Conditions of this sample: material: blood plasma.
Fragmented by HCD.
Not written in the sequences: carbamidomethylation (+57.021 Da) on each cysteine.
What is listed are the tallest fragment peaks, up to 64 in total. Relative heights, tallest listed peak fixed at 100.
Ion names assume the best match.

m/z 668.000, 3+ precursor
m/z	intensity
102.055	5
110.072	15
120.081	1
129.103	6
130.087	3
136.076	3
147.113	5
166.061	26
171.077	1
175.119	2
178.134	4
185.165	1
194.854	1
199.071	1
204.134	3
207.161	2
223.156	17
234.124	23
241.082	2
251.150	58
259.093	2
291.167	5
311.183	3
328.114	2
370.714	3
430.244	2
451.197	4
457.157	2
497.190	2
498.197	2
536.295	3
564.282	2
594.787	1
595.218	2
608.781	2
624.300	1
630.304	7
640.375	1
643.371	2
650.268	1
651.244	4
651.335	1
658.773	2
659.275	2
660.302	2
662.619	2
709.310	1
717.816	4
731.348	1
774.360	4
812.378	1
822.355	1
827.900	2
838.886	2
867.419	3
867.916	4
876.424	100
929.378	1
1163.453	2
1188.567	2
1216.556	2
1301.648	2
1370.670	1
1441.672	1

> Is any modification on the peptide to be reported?
No, none to report.

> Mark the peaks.
147.113 y1, 204.134 y2, 291.167 y3, 451.197 y4, 564.282 y5, 1216.556 y11, 608.781 y11 2+, 1441.672 y13, 827.900 y15 2+, 876.424 y16 2+, 630.304 y17 3+, 251.150 b2, 129.103 y1-H2O, 130.087 y1-NH3, 867.419 y16-H2O 2+, 867.916 y16-NH3 2+, 223.156 a2, 241.082 int EE-H2O, 259.093 int EE, 311.183 int PGR, 536.295 int PGRPQ, 102.055 immonium E, 110.072 immonium H

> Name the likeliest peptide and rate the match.
#1 LHPGRPQPPAEEELCSGK: 99%